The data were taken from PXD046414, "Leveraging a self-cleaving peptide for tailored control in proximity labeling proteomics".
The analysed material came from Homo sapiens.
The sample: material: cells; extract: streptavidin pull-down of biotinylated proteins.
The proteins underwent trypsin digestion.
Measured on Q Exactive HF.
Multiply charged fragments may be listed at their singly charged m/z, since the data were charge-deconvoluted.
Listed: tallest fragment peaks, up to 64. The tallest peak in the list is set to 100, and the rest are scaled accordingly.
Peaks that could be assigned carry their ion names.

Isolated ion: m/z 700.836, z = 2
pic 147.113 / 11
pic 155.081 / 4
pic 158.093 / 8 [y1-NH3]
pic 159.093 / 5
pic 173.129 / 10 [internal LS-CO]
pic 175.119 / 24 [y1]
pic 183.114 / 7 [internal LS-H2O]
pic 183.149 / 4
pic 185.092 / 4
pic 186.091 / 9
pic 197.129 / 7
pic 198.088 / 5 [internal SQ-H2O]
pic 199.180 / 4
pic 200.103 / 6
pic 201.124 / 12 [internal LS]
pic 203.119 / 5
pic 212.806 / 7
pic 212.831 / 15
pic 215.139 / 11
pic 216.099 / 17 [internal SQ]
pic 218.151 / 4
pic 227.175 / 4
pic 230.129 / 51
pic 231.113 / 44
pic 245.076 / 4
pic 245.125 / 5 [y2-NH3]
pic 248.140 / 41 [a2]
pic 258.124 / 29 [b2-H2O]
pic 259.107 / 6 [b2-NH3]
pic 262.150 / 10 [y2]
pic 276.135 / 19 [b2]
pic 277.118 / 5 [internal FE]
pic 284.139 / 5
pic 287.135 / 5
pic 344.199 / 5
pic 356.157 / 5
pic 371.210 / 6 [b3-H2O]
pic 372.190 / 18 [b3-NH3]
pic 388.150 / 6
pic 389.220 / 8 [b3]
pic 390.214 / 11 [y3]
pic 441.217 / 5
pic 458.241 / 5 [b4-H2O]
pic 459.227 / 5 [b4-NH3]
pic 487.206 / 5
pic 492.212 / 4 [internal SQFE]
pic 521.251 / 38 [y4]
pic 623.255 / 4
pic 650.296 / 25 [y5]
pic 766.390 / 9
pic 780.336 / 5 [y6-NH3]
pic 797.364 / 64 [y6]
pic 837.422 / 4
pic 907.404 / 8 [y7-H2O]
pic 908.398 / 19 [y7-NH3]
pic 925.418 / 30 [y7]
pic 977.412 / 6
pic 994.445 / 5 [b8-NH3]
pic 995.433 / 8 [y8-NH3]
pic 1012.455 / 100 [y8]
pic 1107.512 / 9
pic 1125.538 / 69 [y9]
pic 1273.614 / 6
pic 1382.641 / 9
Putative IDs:
1) QFLSQFEMQSR - very strong
PTMs: none
Calculated monoisotopic mass: 1399.6554 Da
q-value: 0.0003
Species: Homo sapiens
Neutral mass: 1399.657 Da
Order not shown by the fragments: Q1-F2